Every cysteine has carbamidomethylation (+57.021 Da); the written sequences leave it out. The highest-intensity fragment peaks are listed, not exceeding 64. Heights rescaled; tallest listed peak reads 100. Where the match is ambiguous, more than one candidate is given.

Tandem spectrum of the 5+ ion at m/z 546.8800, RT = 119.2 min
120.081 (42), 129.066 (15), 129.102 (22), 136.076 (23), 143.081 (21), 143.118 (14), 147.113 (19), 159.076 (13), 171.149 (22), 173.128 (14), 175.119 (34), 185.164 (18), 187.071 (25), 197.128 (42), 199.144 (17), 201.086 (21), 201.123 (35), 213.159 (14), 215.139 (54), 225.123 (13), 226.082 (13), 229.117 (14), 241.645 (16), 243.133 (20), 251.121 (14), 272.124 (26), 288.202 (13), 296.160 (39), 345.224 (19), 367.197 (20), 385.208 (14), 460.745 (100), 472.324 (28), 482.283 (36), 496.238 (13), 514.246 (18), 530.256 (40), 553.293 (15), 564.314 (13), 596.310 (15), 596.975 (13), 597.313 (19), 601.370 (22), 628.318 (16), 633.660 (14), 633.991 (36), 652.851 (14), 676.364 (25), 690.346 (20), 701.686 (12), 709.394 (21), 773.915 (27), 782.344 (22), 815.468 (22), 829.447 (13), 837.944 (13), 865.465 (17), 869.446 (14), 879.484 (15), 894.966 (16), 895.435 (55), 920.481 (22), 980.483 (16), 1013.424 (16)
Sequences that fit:
- EIAAELGEQNQELIRDPFGHHVAR picked at isotope +1 (90%)
PTMs: none; Intensity explained: 51%; Precursor neutral mass: 2729.364 Da (M+1 peak); Order not fixed by the main ion series: E1-I2, G7-Q9, R15-D16, P17-F18, G19-H20, V22-A23
Labelled peaks: {"175.119": "y1 +R", "345.224": "y3 +VA", "482.283": "y4 +H", "241.645": "y4++", "676.364": "y6 +GH", "920.481": "y8 +PF", "460.745": "y8++", "596.310": "y10++ +RD", "652.851": "y11++ +I", "709.394": "y12++ +L", "773.915": "y13++ +E", "837.944": "y14++ +Q", "894.966": "y15++ +N", "596.975": "y15+++", "701.686": "y18+++ +GEQ", "243.133": "b2 +EI", "385.208": "b4 +AA", "514.246": "b5 +E", "225.123": "b2-H2O", "296.160": "b3-H2O", "367.197": "b4-H2O", "496.238": "b5-H2O", "215.139": "a2", "143.081": "int(AA)", "159.076": "int(GE-CO)", "187.071": "int(GE)", "201.086": "int(AE)", "272.124": "int(AAE)", "120.081": "imm. F", "597.313": "y15+++ M+1"}

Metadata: Organism: Homo sapiens. Experimental condition: run type: fraction series; strain: HEK293; material: cells; dose: 250 µg peptide; fraction: 03. Digestion of the proteins employed trypsin. Fragmentation = HCD.